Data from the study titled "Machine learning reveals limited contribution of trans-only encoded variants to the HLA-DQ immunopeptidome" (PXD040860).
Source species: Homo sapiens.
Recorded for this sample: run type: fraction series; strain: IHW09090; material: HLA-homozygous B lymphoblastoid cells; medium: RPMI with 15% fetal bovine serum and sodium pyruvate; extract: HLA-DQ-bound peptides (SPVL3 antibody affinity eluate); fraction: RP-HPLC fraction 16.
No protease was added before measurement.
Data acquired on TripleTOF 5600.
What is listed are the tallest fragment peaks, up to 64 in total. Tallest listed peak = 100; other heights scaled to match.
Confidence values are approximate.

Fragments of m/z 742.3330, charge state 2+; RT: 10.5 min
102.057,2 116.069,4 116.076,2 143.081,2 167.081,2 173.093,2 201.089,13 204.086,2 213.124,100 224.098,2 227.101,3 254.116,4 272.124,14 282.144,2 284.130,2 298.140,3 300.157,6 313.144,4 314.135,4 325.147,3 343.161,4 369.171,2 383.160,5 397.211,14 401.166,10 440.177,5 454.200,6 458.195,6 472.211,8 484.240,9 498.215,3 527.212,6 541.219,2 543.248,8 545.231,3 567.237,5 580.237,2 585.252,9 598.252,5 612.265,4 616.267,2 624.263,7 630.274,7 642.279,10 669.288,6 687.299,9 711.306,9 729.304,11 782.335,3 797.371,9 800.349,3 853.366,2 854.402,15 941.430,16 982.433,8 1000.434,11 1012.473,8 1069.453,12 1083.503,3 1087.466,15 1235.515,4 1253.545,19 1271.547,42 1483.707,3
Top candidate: AEAEAASGPSESPSPP
Conf.: near certain
Not ruled out: -
PTMs: none | Chemical formula: C61H94N16O27 | Calculated monoisotopic mass: 1482.6474 Da | Precursor error: +2.7 ppm | Backbone bonds with an ion: 12 of 15 | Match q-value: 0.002 | Protein match: Eukaryotic translation initiation factor 3 subunit B (EIF3B, P55884) | Residues: 72-87 | Observed mass: 1482.651 Da
Annotated peaks: 213.124 -> y_2, 1271.547 -> b_14, 1253.545 -> b_14-H2O, 941.430 -> y_10, 1087.466 -> b_12, 854.402 -> y_9, 272.124 -> b_3, 397.211 -> y_4, 201.089 -> b_2, 1069.453 -> b_12-H2O, 1000.434 -> b_11, 401.166 -> b_4, 687.299 -> b_8, 484.240 -> y_5, 585.252 -> int. PSESPS, 797.371 -> y_8, 1012.473 -> y_11, 472.211 -> b_5, 543.248 -> b_6, 982.433 -> b_11-H2O, 630.274 -> b_7, 300.157 -> y_3, 669.288 -> b_8-H2O, 454.200 -> b_5-H2O, 383.160 -> b_4-H2O, 116.069 -> y_1, 314.135 -> int. PSE, 343.161 -> int. AEAA, 612.265 -> b_7-H2O, 254.116 -> b_3-H2O, 1083.503 -> y_12, 853.366 -> b_10-H2O, 282.144 -> y_3-H2O, 173.093 -> a_2, 102.057 -> imm(E), 143.081 -> int. AA